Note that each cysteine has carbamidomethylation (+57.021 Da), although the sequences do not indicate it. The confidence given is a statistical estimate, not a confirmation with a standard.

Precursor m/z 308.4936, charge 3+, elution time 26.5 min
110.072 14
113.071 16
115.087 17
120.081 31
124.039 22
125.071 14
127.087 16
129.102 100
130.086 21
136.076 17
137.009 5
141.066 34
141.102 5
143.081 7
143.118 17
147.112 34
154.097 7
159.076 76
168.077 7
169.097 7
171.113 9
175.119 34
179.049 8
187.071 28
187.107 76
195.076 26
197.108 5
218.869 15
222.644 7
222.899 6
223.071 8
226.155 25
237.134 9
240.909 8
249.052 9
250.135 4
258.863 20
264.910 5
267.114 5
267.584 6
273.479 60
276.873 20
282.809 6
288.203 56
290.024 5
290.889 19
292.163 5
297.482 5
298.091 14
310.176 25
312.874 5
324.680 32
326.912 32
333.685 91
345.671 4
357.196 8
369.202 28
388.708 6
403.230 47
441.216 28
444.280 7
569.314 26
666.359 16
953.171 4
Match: DAAPKMYK, probability 99%
Molecular formula: C41H66N10O12S | Mass error: +0.8 ppm | Share of listed intensity explained: 38% | Neutral mass: 922.459 Da
Fragment ions:
147.112 y1
310.176 y2
441.216 y3
569.314 y4
666.359 y5
333.685 y5^2
369.202 y6^2
187.071 b2
129.102 y1-H2O
130.086 y1-NH3
292.163 y2-H2O
159.076 a2
357.196 internal PKM
136.076 immonium Y

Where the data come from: Biological source: Homo sapiens. Cleaved with trypsin. MS/MS fragmentation: HCD.